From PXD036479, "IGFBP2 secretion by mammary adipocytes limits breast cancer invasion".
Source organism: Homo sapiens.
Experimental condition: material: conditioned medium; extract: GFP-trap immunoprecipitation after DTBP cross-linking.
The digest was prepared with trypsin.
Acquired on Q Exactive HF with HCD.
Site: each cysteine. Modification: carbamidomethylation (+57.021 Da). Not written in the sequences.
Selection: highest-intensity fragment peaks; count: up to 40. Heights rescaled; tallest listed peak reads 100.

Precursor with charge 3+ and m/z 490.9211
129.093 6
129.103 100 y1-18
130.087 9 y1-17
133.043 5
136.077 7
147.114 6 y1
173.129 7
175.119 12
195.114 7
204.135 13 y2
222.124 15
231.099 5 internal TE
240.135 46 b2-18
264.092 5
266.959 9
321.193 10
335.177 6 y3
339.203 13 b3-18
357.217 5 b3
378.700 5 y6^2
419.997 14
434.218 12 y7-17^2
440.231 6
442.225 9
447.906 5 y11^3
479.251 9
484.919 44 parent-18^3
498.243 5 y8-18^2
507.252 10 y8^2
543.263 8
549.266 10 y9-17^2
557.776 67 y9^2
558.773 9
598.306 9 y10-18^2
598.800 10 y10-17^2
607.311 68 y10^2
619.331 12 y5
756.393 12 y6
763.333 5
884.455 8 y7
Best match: EKVTEQHRQMGK
Confidence: very high
Formula: C60H103N21O20S
Calculated mass: 1469.7409 Da
Intensity explained: 77%
Bond coverage: 10 of 11
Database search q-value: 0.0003
Protein's organism: Homo sapiens
Residues whose order the peaks leave open: R8-Q9